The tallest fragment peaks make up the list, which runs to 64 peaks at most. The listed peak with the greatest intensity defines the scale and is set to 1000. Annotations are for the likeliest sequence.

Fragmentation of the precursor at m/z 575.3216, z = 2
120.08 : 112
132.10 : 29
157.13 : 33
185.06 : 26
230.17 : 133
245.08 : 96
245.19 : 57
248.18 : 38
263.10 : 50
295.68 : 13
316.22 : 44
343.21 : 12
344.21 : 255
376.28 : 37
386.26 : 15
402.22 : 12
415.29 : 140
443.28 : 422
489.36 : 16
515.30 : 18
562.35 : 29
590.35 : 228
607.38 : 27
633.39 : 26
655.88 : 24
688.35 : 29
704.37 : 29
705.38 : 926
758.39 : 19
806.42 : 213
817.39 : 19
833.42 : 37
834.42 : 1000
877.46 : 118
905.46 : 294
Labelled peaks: y_1 132.10; y_2 245.19; y_7 806.42; b_1 344.21; b_2 443.28; b_3 590.35; b_4 705.38; b_5 834.42; b_6 905.46; b_4-NH3 688.35; b_5-NH3 817.39; a_2 415.29; a_3 562.35; a_6 877.46; int. DE 245.08; int. FD 263.10; immonium F 120.08; whole tag 230.17
Likeliest peptide: (+229.16)-NVFDEAIL (almost certain, 99%)
Elemental formula: C50[13C]4H85N10[15N]O16 | Calculated monoisotopic mass: 1148.6280 Da | Precursor mass error: +0.5 ppm | Bond coverage: 7 of 7 | Protein: Cell division control protein 42 homolog (CDC42, P60953) | Location: 167-174 | Observed mass: 1148.629 Da | Residues the ladder does not order: none

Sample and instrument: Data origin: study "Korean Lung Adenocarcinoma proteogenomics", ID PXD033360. Sample species: Homo sapiens. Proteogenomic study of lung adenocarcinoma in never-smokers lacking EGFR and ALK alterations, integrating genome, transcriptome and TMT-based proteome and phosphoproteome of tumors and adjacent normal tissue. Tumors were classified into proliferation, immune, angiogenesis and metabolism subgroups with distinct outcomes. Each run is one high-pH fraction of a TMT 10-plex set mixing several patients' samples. Sample details: material: lung tissue; clinical group: never-smoker lung adenocarcinoma without EGFR or ALK alteration; extract: tryptic peptides, high-pH reversed-phase fraction, global proteome; fraction: 9. Proteins were proteolysed with trypsin. Instrument = Q Exactive; fragmentation = HCD.